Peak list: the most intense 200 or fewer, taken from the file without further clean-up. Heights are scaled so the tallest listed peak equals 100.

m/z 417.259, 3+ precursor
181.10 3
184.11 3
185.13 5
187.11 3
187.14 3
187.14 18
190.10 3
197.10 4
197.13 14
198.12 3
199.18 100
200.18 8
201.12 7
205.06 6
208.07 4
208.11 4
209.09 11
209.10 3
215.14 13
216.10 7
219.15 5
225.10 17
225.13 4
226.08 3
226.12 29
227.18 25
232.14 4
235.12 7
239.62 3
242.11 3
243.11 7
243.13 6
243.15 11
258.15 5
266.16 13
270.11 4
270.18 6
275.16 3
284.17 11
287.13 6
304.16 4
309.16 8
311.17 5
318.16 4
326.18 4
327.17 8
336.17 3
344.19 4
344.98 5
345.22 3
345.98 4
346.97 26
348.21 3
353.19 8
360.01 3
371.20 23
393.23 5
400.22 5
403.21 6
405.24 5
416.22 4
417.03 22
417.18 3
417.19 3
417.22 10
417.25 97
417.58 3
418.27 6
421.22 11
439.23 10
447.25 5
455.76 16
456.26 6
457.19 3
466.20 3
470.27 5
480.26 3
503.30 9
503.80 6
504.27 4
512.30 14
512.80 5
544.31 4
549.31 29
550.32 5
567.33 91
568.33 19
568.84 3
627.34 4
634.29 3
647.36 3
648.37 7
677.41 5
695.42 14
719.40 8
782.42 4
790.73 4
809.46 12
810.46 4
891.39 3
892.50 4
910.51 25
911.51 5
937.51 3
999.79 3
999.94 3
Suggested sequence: LLLTNKPVSHK (confidence 99%)
Elemental formula: C57H100N16O15; Explained intensity: 56%; Bonds covered: 9 of 10; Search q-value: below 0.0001; Organism: Chlorobaculum tepidum; Order not fixed by the main ion series: H10-K11
Assigned peaks: internal VS (187.11), internal LT-CO (187.14), internal SH-CO (197.10), internal PV (197.13), a2 (199.18), a2 13C (200.18), internal LT (215.14), internal TN (216.10), internal SH (225.10), b2 (227.18), internal NK (243.15), y2-H2O (266.16), y5-H2O 2+ (275.16), y2 (284.17), internal TNK-H2O (326.18), internal TNK (344.19), y6 2+ (348.21), y3-H2O (353.19), y3 (371.20), y7 2+ (405.24), internal PVSH (421.22), y8-NH3 2+ (447.25), y8 2+ (455.76), y8 2+ 13C (456.26), y4 (470.27), y9-H2O 2+ (503.30), y9-H2O 2+ 13C (503.80), y9 2+ (512.30), y9 2+ 13C (512.80), y5-H2O (549.31), y5-H2O 13C (550.32), y5 (567.33), y5 13C (568.33), y10 2+ (568.84), y6-H2O (677.41), y6 (695.42), y7 (809.46), y7 13C (810.46), y8-H2O (892.50), y8 (910.51)

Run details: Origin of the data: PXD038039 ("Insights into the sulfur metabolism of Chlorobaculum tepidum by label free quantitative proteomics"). The sample derives from Chlorobaculum tepidum TLS. Sample conditions: material: whole cell lysate; time: 20 hours post incubation. Proteolysis was carried out with trypsin. How were the ions fragmented? By HCD.